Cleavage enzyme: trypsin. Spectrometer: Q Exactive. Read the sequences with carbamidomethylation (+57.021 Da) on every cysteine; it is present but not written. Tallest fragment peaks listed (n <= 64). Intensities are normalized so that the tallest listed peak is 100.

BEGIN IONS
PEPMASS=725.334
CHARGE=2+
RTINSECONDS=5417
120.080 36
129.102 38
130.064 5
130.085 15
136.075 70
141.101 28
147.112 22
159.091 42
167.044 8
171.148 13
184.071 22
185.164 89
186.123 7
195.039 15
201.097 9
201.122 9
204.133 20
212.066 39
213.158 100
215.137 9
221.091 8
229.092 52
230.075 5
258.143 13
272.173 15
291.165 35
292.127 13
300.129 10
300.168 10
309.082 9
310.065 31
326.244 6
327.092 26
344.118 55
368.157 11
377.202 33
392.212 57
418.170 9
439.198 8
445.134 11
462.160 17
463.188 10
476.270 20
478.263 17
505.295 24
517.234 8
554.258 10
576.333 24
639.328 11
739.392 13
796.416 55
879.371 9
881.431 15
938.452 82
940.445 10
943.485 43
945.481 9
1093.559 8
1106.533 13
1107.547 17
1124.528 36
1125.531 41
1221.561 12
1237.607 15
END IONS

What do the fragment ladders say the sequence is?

Precursor (2+) at m/z 725.334: neutral mass 1448.653 Da.

y ions read from the C-terminal end; the starting point is water plus a proton (19.018):
y1 147.112: +128.094 = K
y2 204.133: +57.021 = G
y3 291.165: +87.032 = S
y4 392.212: +101.047 = T
y5 505.295: +113.083 = L/I
y6 576.333: +71.038 = A
y7 739.392: +163.059 = Y
y8 796.416: +57.024 = G
y9 943.485: +147.069 = F
y11 1221.561: +278.076 = perhaps D + Y, or M + M(+15.99) (order unknown)
Delta mass, final y ion to intact peptide (MH+): 228.10 = perhaps D + L/I, or E + V, or M + P, or N + N (order unknown)

b series, N-terminal end first, starting from the mass of a proton (1.007):
b2 229.092: +228.085 = perhaps M + P, or N + N (order unknown)
b3 344.118: +115.026 = D

The complement of y 943.485 lies 163.06 from b 344.118: Y

The steps fix [228.085]DYFGYALTSGK, where a mass stands for residues that they leave open. Leu and Ile weigh the same, so both are written L.

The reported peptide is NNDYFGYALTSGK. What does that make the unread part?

228.085: NN, 228.086 by calculation
Whole peptide: calculated 1448.657 Da, measured 1448.653.

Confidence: firm
Identified fragments:
120.080 → immonium F
129.102 → y1-H2O
130.085 → y1-NH3
136.075 → immonium Y
147.112 → y1
186.123 → y2-H2O
201.097 → a2
204.133 → y2
212.066 → b2-NH3
215.137 → internal-LT
221.091 → internal-GY
229.092 → b2
230.075 → internal-ND
291.165 → y3
292.127 → internal-GYA
327.092 → b3-NH3
344.118 → b3
368.157 → internal-YFG
392.212 → y4
439.198 → internal-FGYA
505.295 → y5
576.333 → y6
739.392 → y7
796.416 → y8
943.485 → y9
1221.561 → y11
Likely also present: LVIWGGNAYVTEK, 2+, precursor 725.39. Ions: b2 213.158, b3 326.244, y3 377.202, y4 476.270, y5 639.328, y8 881.431, y9 938.452, y10 1124.528, y11 1237.607